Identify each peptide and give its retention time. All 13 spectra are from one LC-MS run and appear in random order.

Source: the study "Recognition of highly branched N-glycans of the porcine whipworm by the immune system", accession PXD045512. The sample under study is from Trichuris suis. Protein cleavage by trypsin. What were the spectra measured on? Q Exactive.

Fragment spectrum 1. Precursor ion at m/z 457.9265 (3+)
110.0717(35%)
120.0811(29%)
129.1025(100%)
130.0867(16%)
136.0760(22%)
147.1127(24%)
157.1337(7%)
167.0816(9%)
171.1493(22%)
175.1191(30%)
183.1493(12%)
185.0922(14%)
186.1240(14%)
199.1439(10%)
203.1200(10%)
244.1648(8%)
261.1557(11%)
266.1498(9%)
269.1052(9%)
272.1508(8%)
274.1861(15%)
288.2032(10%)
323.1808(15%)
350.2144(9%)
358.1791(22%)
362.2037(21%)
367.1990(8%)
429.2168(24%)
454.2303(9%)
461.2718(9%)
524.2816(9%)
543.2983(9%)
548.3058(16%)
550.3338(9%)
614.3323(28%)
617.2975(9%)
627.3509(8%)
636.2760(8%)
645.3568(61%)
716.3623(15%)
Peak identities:
129.10	y1-H2O
130.09	y1-NH3
147.11	y1
186.12	b2
261.16	y2
266.15	b3-NH3
272.15	b5 2+
323.18	y6 2+
358.18	int PIM(ox)
362.20	y3
429.22	int PIM(ox)A
461.27	y4
543.30	b5
548.31	y5
550.33	b6-CH4SO
614.33	b6
627.35	y6-H2O
645.36	y6
Top candidate: GKPIM(ox)ALPSVTNK (secure)
RT: 24.1 min

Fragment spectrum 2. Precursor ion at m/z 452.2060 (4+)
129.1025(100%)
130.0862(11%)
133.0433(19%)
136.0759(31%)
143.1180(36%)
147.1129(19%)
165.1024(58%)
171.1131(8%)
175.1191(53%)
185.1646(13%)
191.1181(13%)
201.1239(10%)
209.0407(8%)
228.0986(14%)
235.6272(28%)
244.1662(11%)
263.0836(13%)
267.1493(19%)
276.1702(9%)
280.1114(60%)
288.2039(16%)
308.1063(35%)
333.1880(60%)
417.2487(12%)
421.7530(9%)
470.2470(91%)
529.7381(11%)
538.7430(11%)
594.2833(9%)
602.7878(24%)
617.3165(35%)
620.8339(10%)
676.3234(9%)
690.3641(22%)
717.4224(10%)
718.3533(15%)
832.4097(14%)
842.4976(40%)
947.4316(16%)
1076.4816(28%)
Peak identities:
133.04	imm(C(cam))
175.12	y1
235.63	y4 2+
276.17	int FK
280.11	a2
308.11	b2
333.19	y3
470.25	y4
529.74	y9-H2O 2+
538.74	y9 2+
602.79	y10 2+
617.32	y5
676.32	y11 2+
832.41	y7
947.43	y8
1076.48	y9
Top candidate: FC(cam)FFKEDNTFHSAR (secure)
RT: 28.9 min

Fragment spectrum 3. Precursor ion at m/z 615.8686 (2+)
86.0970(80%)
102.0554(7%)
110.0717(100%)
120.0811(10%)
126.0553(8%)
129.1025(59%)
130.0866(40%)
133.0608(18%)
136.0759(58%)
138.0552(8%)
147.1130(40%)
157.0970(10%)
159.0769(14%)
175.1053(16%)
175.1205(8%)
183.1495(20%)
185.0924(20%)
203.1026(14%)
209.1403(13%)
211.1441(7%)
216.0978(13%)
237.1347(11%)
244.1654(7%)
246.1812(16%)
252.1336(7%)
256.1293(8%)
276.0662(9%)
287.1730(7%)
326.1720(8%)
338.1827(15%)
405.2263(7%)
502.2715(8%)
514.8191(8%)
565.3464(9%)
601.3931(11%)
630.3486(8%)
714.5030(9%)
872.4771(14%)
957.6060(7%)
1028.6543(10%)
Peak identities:
86.10	imm(L/I)
102.06	imm(E)
129.10	y1-H2O
130.09	y1-NH3
147.11	y1
175.11	a2
185.09	b2-H2O
203.10	b2
246.18	y2
256.13	b3-H2O
514.82	y9 2+
565.35	y10 2+
601.39	y5
630.35	b6
872.48	b8
957.61	y8
Top candidate: TTADKIIEIVK (secure)
RT: 29.1 min

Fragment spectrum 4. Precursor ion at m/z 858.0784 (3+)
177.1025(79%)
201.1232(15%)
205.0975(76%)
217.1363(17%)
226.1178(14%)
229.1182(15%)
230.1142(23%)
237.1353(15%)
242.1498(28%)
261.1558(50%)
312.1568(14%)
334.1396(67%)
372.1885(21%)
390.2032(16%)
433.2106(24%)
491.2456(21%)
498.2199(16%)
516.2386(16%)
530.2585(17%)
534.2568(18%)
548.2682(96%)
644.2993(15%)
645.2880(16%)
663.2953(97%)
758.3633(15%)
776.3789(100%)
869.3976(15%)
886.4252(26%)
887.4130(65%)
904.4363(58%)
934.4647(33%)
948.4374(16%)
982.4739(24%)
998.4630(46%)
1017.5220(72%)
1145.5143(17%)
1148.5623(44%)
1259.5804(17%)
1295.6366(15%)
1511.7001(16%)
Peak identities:
177.10	a2
201.12	int VT
205.10	b2
229.12	int EV
230.11	int TQ
242.15	int LQ
261.16	y2
334.14	b3
372.19	y3-H2O
390.20	y3
433.21	b4
491.25	y4
530.26	y5-H2O
534.26	b5
548.27	y5
644.30	b6-H2O
645.29	b6-NH3
663.30	y6
758.36	y7-H2O
776.38	y7
886.43	y8-H2O
887.41	y8-NH3
904.44	y8
948.44	b9
1017.52	y9
1148.56	y10
1259.58	b12-H2O
1295.64	y11
1511.70	y13
Top candidate: GFEVTQQSAIDTFMLQLDGTENK (secure)
RT: 43.0 min

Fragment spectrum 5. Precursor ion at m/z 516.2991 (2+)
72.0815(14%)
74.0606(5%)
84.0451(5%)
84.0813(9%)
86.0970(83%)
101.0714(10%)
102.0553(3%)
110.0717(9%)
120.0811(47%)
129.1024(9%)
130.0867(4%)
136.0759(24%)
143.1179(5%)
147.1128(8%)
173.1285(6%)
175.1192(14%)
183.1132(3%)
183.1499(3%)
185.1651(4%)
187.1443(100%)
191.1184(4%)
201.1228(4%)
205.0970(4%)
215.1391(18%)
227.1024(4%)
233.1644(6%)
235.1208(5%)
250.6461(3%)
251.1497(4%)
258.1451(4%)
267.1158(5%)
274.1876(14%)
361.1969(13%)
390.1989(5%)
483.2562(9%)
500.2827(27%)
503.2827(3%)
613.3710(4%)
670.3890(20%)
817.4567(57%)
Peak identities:
72.08	imm(V)
74.06	a1
84.05	imm(E-H2O)
86.10	imm(L/I)
102.06	imm(E)
120.08	imm(F)
175.12	y1
187.14	a2
205.10	int FG
215.14	b2
227.10	int PE
250.65	y4 2+
274.19	y2
483.26	y4-NH3
500.28	y4
613.37	y5
670.39	y6
817.46	y7
Top candidate: TIFGLPEVR (secure)
RT: 34.2 min

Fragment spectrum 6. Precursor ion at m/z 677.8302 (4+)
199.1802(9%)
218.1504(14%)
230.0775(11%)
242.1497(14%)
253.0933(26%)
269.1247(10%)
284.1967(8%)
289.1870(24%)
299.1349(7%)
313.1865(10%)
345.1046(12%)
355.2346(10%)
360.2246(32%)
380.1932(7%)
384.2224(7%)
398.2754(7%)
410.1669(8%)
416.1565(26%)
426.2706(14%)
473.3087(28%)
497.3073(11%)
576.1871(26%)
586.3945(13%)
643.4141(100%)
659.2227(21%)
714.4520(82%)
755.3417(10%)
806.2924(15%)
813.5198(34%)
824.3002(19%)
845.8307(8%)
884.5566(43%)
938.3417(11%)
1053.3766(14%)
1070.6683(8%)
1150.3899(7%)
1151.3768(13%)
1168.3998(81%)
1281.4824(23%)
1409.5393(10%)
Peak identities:
218.15	y2
230.08	int ND
242.15	int IQ
253.09	b2
284.20	int GLL
289.19	y3
345.10	int NDD
355.23	int AGLL
360.22	y4
416.16	b3
473.31	y5
576.19	b4
586.39	y6
643.41	y7
659.22	b5-H2O
714.45	y8
806.29	b6-H2O
813.52	y9
824.30	b6
884.56	y10
938.34	b7
1053.38	b8
1150.39	b9-H2O
1151.38	b9-NH3
1168.40	b9
1281.48	b10
1409.54	b11
Top candidate: DHYC(cam)TFNDDIQGTASVAVAGLLAAAK (secure)
RT: 42.5 min

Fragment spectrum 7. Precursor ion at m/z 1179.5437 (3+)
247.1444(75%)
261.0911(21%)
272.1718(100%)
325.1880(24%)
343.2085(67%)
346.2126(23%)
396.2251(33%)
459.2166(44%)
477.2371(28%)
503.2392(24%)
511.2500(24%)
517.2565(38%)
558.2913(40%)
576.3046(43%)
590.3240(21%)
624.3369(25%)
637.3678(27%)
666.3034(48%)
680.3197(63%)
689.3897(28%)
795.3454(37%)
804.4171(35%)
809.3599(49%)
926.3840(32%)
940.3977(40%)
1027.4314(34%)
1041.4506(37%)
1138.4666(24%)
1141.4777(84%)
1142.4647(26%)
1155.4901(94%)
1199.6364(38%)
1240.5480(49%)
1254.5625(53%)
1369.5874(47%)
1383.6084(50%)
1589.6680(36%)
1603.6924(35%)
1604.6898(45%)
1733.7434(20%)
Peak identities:
247.14	b2
261.09	int ME
272.17	y2
325.19	int PIN
343.21	y3
346.21	b3
396.23	int PINA
477.24	int FVTE
503.24	y4
558.29	b5-H2O
576.30	b5
637.37	int PINALQ
666.30	y5
689.39	b6
795.35	y6
804.42	b7
926.38	y7
1027.43	y8
1141.48	y9
1199.64	b11
1240.55	y10
1369.59	y11
1589.67	y13
Top candidate: VFVTEIDPINALQAC(cam)M(ox)EGYEVNTMEYC(cam)APR (probable)
RT: 45.7 min

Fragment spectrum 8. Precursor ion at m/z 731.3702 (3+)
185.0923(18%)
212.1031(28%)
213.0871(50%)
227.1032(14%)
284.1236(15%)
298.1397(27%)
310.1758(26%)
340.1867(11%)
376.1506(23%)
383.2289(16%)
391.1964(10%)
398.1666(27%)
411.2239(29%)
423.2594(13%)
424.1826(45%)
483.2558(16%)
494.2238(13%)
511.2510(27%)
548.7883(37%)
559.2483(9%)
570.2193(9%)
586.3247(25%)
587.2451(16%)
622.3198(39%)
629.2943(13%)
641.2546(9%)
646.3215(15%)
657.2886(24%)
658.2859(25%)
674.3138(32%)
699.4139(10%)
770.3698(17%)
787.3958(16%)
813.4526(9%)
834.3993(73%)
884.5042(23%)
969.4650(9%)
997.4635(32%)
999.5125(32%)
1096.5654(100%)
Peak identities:
185.09	int PD-CO
212.10	int PN
213.09	int PD
227.10	int PE
284.12	int PDA
298.14	b3
310.18	y2
340.19	int PEI
376.15	int PDY
383.23	a4
391.20	int NLY
398.17	int PDAN
411.22	b4
423.26	y3
424.18	int PNPD
511.25	int PDANL
548.79	y9 2+
586.32	y4
587.25	int PNPDY
622.32	b6
674.31	int PDANLY
699.41	y5
813.45	y6
834.40	b8
969.47	a9
997.46	b9
999.51	y8
1096.57	y9
Top candidate: APEIPNPDYVPDANLYIYK (secure)
RT: 36.8 min

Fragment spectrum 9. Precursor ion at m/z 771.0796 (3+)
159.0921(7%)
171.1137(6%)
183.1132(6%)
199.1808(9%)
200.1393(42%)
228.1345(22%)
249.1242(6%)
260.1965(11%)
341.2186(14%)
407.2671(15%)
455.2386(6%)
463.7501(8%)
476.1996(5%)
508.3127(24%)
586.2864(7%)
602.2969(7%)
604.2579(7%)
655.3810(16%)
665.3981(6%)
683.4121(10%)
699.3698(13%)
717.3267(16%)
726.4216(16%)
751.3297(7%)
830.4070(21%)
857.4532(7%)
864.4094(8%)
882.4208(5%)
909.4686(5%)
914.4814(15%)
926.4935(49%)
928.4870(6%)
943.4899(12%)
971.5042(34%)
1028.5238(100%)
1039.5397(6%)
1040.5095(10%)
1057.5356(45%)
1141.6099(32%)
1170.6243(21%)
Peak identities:
171.11	int IG
200.14	a2
228.13	b2
249.12	int FT
260.20	y2
341.22	b3
407.27	y3
455.24	b8-NH3 2+
463.75	b8 2+
508.31	y4
655.38	y5
665.40	b6-H2O
683.41	b6
699.37	b13 2+
726.42	y6
857.45	y7
909.47	b8-NH3
914.48	y8
926.49	b8
928.49	y17 2+
971.50	y9
1028.52	y10
1040.51	b9-NH3
1057.54	b9
1141.61	y11
1170.62	b10
Top candidate: NLLDKVNEMIIGGGMAFTFLK (secure)
RT: 46.7 min

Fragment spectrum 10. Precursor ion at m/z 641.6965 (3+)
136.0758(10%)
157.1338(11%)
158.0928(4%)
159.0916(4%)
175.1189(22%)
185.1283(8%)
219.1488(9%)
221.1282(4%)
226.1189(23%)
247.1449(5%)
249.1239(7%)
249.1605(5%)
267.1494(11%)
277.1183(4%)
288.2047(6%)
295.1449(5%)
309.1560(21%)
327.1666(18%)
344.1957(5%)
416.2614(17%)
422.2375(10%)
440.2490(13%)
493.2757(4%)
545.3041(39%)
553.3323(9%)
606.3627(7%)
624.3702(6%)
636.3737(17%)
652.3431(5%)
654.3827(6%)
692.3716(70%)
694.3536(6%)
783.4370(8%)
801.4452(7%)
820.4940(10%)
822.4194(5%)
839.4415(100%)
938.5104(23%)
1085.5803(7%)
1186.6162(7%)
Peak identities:
157.13	a2
158.09	y1-NH3
175.12	y1
185.13	b2
219.15	int FV-CO
221.13	int TF-CO
226.12	int PQ
247.14	int FV
249.12	int TF
267.15	int FF-CO
277.12	int FE
288.20	y2
295.14	int FF
309.16	int PQT-H2O
327.17	int PQT
416.26	y3
440.25	int PQTI
493.28	b5-H2O
545.30	y4
553.33	int PQTIL
606.36	b6-H2O
624.37	b6
654.38	int PQTILT
692.37	y5
820.49	b8-H2O
822.42	y6-NH3
839.44	y6
938.51	y7
1085.58	y8
1186.62	y9
Top candidate: LAPQTILTFVFFEQLR (secure)
RT: 47.0 min

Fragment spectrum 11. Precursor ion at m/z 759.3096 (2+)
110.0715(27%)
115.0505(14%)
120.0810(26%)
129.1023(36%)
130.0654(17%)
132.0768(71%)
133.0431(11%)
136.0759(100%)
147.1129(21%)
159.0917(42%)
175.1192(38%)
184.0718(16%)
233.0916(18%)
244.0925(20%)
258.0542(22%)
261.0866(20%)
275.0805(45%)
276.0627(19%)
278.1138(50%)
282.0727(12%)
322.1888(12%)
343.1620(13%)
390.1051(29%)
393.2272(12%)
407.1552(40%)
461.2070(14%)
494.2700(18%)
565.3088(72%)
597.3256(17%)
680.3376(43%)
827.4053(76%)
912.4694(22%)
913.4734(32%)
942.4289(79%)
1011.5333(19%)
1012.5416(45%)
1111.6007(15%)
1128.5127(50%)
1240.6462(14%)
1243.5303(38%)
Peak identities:
120.08	imm(F)
133.04	imm(C(cam))
159.09	imm(W)
175.12	y1
258.05	b2-NH3
275.08	b2
276.06	int C(cam)D
322.19	y2
390.11	b3
393.23	y3
494.27	y4
565.31	y5
680.34	y6
827.41	y7
942.43	y8
1128.51	y9
1243.53	y10
Top candidate: NC(cam)DWDFDATAFR (secure)
RT: 35.2 min

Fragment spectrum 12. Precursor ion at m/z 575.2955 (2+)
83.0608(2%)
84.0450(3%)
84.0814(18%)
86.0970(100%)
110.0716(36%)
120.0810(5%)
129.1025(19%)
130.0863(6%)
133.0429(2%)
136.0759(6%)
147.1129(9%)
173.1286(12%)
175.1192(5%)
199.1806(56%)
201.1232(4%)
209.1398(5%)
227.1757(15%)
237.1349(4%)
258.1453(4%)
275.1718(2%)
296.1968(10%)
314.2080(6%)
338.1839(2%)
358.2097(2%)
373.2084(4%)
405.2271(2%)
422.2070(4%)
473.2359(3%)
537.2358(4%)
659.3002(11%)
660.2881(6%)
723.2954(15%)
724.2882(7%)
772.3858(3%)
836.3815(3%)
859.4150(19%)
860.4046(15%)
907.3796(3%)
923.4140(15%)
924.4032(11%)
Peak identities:
84.05	imm(E-H2O)
84.08	imm(K-NH3)
86.10	imm(L/I)
129.10	y1-H2O
130.09	y1-NH3
147.11	y1
173.13	int IS-CO
199.18	a2
201.12	int IS
227.18	b2
258.15	y2-NH3
275.17	y2
296.20	b3-H2O
314.21	b3
358.21	y3-CH4SO
422.21	y3
473.24	y4-CH4SO
537.24	y4
659.30	y6-CH4SO
723.30	y6
772.39	y7-CH4SO
836.38	y7
859.42	y8-CH4SO
923.41	y8
Top candidate: IISIGEDM(ox)QK (secure)
RT: 25.4 min

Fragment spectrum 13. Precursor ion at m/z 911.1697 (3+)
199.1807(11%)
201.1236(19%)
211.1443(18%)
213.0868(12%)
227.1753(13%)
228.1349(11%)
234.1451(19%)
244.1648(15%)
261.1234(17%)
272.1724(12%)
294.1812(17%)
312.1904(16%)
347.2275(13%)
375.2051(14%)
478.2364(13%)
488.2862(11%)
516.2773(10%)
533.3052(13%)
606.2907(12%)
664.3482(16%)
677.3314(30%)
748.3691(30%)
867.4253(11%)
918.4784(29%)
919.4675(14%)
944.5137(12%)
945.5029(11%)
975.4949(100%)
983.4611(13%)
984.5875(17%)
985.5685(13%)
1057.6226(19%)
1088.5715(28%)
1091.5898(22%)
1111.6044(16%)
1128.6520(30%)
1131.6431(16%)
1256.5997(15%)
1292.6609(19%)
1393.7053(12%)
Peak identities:
199.18	a2
201.12	int LS
211.14	int PI
227.18	b2
228.13	int NL
261.12	y2-NH3
294.18	int PIT-H2O
312.19	int PIT
375.21	int GFIG
478.24	y4
606.29	y5
677.33	y6
748.37	y7
918.48	y9
944.51	b9
975.49	y10
1057.62	b10
1088.57	y11
1111.60	b11-NH3
1128.65	b11
1292.66	y13
1393.71	y14
Top candidate: LLSFQALGNLAPITGFIGGLAAQEAMK (secure)
RT: 47.4 min